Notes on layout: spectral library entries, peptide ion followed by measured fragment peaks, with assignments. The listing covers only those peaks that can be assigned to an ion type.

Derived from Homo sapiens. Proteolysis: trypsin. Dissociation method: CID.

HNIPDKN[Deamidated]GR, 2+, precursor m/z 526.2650
687.340 100 [y6]
110.070 70 [H immonium]
232.137 50 [y2]
800.425 28 [y7]
252.110 26 [b2]
347.169 23 [y3]
475.263 19 [y4]
365.197 16 [b3]
914.470 10 [y8]
175.115 2 [y1]
Assignment confidence: very strong, 98%